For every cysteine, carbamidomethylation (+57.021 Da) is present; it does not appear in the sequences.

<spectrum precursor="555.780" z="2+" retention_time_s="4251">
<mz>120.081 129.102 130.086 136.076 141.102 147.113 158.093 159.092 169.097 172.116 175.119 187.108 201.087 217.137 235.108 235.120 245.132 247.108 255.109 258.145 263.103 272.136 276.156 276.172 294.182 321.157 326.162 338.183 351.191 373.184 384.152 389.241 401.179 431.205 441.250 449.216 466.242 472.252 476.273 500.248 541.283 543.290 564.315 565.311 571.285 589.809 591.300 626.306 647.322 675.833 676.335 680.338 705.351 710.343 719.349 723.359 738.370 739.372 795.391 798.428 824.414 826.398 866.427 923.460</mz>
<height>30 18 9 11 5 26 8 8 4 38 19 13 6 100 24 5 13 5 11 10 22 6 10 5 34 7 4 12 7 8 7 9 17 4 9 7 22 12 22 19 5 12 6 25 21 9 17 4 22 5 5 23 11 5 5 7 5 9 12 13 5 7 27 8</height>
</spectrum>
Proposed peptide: MIAGFN[+0.9840]SIEK
Confidence in the match: 0.99
Cleavages seen: 8 of 9; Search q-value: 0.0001; Protein: Fe(3+) ions import ATP-binding protein FbpC (fbpC, Q8RGC8); Residues: 49-58; Taxon: Fusobacterium nucleatum; Measured neutral mass: 1109.545 Da; Order taken from the database: M1-I2
Labelled peaks:
| m/z | ion |
|---|---|
| 217.137 | a2 |
| 120.081 | immonium F |
| 866.427 | y8 |
| 147.113 | y1 |
| 476.273 | y4 |
| 129.102 | y1-18 |
| 591.300 | y5 |
| 245.132 | b2 |
| 795.391 | y7 |
| 276.156 | y2 |
| 258.145 | y2-18 |
| 389.241 | y3 |
| 130.086 | y1-17 |
| 738.370 | y6 |

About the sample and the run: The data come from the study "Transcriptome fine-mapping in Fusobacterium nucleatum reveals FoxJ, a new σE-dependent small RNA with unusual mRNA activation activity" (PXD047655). Sample from Fusobacterium nucleatum subsp. nucleatum ATCC 23726. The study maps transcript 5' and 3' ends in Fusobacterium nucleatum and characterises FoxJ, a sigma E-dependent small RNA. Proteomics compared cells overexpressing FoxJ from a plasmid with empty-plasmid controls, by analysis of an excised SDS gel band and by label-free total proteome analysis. Sample conditions: strain: ATCC 23726; material: cells; genome: NZ_CP028109.1. The digestion used trypsin. Instrument: Orbitrap Fusion (fragmentation by HCD).